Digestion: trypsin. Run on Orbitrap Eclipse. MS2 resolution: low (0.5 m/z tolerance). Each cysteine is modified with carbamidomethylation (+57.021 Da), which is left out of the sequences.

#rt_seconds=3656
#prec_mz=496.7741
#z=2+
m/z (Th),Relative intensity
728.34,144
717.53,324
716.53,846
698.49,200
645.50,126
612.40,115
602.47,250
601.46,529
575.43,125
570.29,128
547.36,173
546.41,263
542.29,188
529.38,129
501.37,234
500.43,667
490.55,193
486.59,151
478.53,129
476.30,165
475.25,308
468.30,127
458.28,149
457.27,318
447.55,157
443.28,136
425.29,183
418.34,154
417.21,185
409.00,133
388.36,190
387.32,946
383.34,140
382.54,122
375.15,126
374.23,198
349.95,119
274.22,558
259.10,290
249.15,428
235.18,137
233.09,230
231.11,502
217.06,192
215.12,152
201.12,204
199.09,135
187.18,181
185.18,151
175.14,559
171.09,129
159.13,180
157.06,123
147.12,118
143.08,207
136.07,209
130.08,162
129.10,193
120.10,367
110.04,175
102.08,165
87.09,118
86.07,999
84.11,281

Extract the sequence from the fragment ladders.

Since the precursor at m/z 496.7741 has charge 2+, its neutral mass is 991.534 Da.

y ions read from the C-terminal end; the starting point is water plus a proton (19.018):
y1 175.14: +156.12 = R
y2 274.22: +99.08 = V
y3 387.32: +113.10 = L/I
y4 500.43: +113.11 = L/I
y5 601.46: +101.03 = T
y6 716.53: +115.07 = D
From the final y ion to the full peptide (MH+): 276.01 = tentatively E + F, or E + M(+15.99), or L/I + Y, order unknown

Putting the steps together: <gap 276.01>DTLLVR. This is not a full sequence. I and L are not distinguished.

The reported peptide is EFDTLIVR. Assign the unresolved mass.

EF accounts for the 276.01 gap (calc. 276.111).
The whole peptide comes to 991.534 Da, against 991.534 measured.

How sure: 99%
Identified fragments: imm. L/I 86.07 | a1 102.08 | imm. F 120.10 | y1 175.14 | a2 249.15 | b2-H2O 259.10 | y2 274.22 | b3-H2O 374.23 | y3 387.32 | y3 isotope 388.36 | b4-H2O 475.25 | y4 500.43 | y4 isotope 501.37 | y5 601.46 | y5 isotope 602.47 | y6-H2O 698.49 | y6 716.53 | y6 isotope 717.53